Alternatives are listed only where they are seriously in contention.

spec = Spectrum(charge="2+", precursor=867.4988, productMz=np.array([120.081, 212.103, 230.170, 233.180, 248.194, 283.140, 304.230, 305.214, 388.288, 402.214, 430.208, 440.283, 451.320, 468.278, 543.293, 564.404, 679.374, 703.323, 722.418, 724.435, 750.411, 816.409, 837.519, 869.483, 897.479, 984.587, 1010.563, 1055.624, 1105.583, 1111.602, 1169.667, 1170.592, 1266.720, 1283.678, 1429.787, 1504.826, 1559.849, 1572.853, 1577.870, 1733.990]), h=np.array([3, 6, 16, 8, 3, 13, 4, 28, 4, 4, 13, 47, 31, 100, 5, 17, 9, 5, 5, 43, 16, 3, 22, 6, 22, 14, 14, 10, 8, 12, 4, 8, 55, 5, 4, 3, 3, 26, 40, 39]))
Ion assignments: 468.278 = b1; 1266.720 = y8; 440.283 = a1; 724.435 = y3; 1733.990 = precursor; 451.320 = y1; 305.214 = whole tag; 897.479 = b5; 837.519 = y4; 564.404 = y2; 750.411 = b4; 1010.563 = b6; 984.587 = y5; 430.208 = internal PNAF; 283.140 = internal PNA; 1055.624 = y6; 679.374 = b3; 1170.592 = b7; 869.483 = a5; 212.103 = internal PN; 703.323 = internal PNAFIC[Carbamidomethyl]; 1283.678 = b8; 722.418 = a4; 543.293 = internal PNAFI; 1169.667 = y7; 120.081 = imm. F
Best candidate: [TMTpro]-YPNAFIC[Carbamidomethyl]LK[TMTpro]
Chance of being right: 0.99
Elemental formula: C69[13C]14H130N14[15N]4O19S | Calculated monoisotopic mass: 1732.9831 Da | Bonds covered: 8 of 8 | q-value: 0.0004 | From protein: Mimecan (OGN, A0A9F2N9E9) | Residues: 282-290 | Residues the ladder does not order: none

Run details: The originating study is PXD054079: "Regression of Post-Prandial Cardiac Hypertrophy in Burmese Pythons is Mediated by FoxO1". Organism: Python bivittatus. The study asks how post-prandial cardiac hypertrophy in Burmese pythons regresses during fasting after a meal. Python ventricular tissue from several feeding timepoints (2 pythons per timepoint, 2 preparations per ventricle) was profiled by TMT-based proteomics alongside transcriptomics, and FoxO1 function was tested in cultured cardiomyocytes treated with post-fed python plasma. The sample: material: heart ventricle tissue; mixed: pooled feeding timepoints (TMT multiplex). Digestion enzyme: trypsin. Note that the instrument was Q Exactive HF-X. Where isotope peaks gave a fragment's charge, it was converted to its singly charged m/z.